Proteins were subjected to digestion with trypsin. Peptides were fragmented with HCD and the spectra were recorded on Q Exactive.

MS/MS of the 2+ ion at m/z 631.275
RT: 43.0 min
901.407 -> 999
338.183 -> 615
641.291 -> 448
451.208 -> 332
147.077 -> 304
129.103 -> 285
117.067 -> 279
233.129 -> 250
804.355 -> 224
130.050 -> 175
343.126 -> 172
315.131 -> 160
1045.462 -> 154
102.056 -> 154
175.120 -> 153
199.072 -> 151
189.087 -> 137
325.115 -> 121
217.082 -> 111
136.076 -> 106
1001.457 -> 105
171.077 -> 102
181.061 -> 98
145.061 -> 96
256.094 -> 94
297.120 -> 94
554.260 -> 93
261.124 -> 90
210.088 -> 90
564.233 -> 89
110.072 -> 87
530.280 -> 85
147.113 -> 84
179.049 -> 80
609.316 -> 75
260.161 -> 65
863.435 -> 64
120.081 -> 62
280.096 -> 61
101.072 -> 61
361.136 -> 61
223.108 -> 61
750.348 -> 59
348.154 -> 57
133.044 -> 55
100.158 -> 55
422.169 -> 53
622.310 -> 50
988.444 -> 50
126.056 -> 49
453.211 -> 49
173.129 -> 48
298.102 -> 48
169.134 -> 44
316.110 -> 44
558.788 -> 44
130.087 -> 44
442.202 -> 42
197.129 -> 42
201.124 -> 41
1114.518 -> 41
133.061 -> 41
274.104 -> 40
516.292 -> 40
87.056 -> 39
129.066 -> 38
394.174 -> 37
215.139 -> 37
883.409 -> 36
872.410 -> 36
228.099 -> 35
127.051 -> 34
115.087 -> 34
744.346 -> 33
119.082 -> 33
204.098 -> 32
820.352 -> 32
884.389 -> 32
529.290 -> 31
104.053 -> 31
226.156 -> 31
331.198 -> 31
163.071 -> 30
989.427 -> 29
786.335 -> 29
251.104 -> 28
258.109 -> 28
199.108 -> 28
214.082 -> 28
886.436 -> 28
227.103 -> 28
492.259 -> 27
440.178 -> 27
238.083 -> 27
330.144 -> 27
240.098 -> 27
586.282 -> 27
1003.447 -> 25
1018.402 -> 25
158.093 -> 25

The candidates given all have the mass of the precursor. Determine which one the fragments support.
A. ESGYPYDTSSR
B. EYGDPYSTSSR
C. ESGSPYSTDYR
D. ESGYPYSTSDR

It's C: ESGSPYSTDYR. A count of matched b and y ions gives 5 for A, 1 for B, 13 for C and 5 for D.

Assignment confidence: 99%
Peak assignments: a1 = 102.06; internal SG-CO = 117.07; internal SG-H2O = 127.05; imm Y = 136.08; internal SG = 145.06; y1-NH3 = 158.09; y1 = 175.12; a2 = 189.09; b2-H2O = 199.07; b2 = 217.08; internal YS-CO = 223.11; internal PY-CO = 233.13; internal YS = 251.10; b3-H2O = 256.09; internal PY = 261.12; b3 = 274.10; internal SPY-H2O = 330.14; y2 = 338.18; b4-H2O = 343.13; internal SPY = 348.15; b4 = 361.14; b5-H2O = 440.18; y7-H2O^2+ = 442.20; y7^2+ = 451.21; y3 = 453.21; y4 = 554.26; internal PYSTD = 564.23; y5 = 641.29; y6 = 804.36; y7-NH3 = 884.39; y7 = 901.41; y8 = 988.44; y9 = 1045.46